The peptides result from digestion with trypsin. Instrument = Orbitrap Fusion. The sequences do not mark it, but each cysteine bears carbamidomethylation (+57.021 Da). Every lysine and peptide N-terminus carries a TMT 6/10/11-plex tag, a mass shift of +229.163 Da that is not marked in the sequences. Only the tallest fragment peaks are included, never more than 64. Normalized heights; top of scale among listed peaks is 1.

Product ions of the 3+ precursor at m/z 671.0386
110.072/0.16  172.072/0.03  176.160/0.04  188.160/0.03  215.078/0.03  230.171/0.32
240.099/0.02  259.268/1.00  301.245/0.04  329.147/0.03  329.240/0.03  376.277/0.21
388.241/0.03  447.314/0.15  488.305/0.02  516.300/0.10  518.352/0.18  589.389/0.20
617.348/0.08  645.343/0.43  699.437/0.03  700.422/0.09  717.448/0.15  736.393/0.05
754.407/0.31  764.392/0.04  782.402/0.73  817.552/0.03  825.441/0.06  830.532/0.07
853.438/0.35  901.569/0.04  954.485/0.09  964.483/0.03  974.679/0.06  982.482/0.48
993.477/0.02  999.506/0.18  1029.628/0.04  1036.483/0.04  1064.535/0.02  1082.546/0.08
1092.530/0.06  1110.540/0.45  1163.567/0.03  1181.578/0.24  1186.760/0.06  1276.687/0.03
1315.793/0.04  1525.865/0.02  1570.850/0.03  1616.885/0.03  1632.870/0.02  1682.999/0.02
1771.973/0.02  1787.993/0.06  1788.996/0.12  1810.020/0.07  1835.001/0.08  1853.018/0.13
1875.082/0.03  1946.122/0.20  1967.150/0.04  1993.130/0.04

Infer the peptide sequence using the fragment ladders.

Precursor at m/z 671.0386 and 3+, hence neutral mass 2010.094 Da.

The y ions, taken from the C-terminus, build up from water plus a proton (19.018):
y1 376.277: +357.259 = K(+229.16)
y2 447.314: +71.037 = A
y3 518.352: +71.038 = A
y4 589.389: +71.037 = A
y5 717.448: +128.059 = Q
y6 830.532: +113.084 = L/I
y7 901.569: +71.037 = A
y8 1029.628: +128.059 = Q
Subtracting the last y ion from MH+: 981.47 = an unresolved gap

We read the b series from the N-terminus, starting from a proton (1.007):
b2 388.241: +387.234 = perhaps A + S, or G + T, after taking off the terminal +229.16 (order unknown)
b3 516.300: +128.059 = Q
b4 645.343: +129.043 = E
b5 782.402: +137.059 = H
b6 853.438: +71.036 = A
b7 982.482: +129.044 = E
b8 1110.540: +128.058 = Q
b9 1181.578: +71.038 = A

Result: [gap 387.234]QEHAEQALQAAAK, incomplete where a mass is shown. I and L are not distinguished.

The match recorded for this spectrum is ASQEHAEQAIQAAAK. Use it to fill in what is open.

Gap 387.234 -> (tmt)-AS (387.232)
Peptide mass: 2010.090 Da (calculated).

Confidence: 99%
Interpreted peaks: H immonium = 110.072, whole tag = 230.171, internal AEQ = 329.147, y1 = 376.277, b2 = 388.241, y2 = 447.314, a3 = 488.305, b3 = 516.300, y3 = 518.352, y4 = 589.389, a4 = 617.348, b4 = 645.343, y5-NH3 = 700.422, y5 = 717.448, a5 = 754.407, b5-H2O = 764.392, b5 = 782.402, a6 = 825.441, y6 = 830.532, b6 = 853.438, y7 = 901.569, a7 = 954.485, b7 = 982.482, y8 = 1029.628, a8 = 1082.546, b8-H2O = 1092.530, b8 = 1110.540, b9-H2O = 1163.567, b9 = 1181.578